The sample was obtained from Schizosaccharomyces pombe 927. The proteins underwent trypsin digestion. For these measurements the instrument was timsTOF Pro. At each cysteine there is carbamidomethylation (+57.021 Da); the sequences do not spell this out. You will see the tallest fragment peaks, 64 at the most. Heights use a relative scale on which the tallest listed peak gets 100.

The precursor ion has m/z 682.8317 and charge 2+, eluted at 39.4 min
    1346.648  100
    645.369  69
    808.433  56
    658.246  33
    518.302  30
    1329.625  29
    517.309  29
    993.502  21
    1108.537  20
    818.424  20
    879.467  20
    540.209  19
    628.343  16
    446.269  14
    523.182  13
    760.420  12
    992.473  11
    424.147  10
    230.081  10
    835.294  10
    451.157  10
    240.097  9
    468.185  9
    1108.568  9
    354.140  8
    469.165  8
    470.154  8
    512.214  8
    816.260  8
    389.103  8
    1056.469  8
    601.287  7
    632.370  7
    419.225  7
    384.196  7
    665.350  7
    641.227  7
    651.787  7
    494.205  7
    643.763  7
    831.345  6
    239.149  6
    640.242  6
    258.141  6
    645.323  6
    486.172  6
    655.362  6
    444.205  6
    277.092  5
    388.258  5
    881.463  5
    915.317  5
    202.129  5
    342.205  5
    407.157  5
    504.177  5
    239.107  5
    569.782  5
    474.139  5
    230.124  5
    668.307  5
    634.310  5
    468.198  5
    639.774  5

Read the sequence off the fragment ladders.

A precursor at m/z 682.8317 with charge 2+ means a neutral mass of 1363.649 Da.

Take water plus a proton (19.018) as the start and read the y series from the C-terminus:
y 446.269: +427.251 = residues left unassigned
y 517.309: +71.040 = A
y 645.369: +128.060 = Q
y 808.433: +163.064 = Y
y 879.467: +71.034 = A
y 993.502: +114.035 = N
y 1108.537: +115.035 = D
The last y ion falls 256.12 short of MH+, which corresponds to possibly Q + Q

Together the steps give [256.12]DNAYQA[427.251], with each open stretch written as its mass.

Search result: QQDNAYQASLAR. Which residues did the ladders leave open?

QQ weighs 256.117, for the gap of 256.12.
SLAR weighs 427.254, for the gap of 427.251.
The peptide's calculated mass is 1363.648 Da.

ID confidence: firm
Explained peaks:
240.097 → b2-NH3
354.140 → b3-H2O
446.269 → y4
468.185 → b4-H2O
469.165 → b4-NH3
517.309 → y5
540.209 → b5-NH3
628.343 → y6-NH3
645.369 → y6
808.433 → y7
879.467 → y8
993.502 → y9
1108.537 → y10